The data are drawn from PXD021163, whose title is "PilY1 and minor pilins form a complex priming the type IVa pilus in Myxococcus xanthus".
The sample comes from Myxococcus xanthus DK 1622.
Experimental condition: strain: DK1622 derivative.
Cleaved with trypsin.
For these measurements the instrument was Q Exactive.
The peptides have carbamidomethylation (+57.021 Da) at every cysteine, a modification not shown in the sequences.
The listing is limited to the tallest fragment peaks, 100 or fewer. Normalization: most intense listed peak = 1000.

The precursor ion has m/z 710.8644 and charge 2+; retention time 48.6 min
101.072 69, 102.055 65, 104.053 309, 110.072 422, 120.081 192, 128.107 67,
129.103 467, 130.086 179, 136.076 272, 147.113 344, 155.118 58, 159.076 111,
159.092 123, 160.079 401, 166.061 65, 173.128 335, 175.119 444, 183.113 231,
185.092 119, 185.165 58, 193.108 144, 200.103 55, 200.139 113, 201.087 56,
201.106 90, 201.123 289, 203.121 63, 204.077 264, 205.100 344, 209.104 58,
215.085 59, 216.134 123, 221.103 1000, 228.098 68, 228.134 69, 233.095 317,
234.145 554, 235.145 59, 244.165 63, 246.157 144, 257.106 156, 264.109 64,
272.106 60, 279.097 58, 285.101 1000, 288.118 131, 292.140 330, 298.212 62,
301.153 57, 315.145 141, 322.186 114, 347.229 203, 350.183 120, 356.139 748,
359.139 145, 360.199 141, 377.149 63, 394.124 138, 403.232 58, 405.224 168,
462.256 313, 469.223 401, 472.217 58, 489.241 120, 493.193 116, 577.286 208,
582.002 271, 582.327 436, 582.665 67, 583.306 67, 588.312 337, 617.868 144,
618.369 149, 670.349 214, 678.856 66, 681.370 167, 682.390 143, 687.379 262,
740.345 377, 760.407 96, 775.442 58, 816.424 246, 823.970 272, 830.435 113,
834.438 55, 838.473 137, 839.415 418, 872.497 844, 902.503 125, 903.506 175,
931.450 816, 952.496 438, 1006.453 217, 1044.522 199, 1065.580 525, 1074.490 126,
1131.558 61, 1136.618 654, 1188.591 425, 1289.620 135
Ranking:
- M[Oxidation]HALIVYDDLSK (99%)
Chemical formula: C63H101N15O20S | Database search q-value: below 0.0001 | Protein match: ATP synthase subunit alpha (atpA, Q1CWT2) | Protein positions: 254-265 | Organism: Myxococcus xanthus | Residues the ladder does not order: M1-H2
Fragment ions:
147.113	y1+
234.145	y2+
347.229	y3+
462.256	y4+
577.286	y5+
740.345	y6+
839.415	y7+
952.496	y8+
1065.580	y9+
1136.618	y10+
285.101	b2+
356.139	b3+
469.223	b4+
681.370	b6+
1074.490	b9+
129.103	y1-H2O+
130.086	y1-NH3+
216.134	y2-H2O+
221.103	b2-CH4SO+
292.140	b3-CH4SO+
405.224	b4-CH4SO+
257.106	a2+
298.212	int ALI
322.186	int HAL
394.124	int YDD
493.193	int VYDD
104.053	immonium M
110.072	immonium H
136.076	immonium Y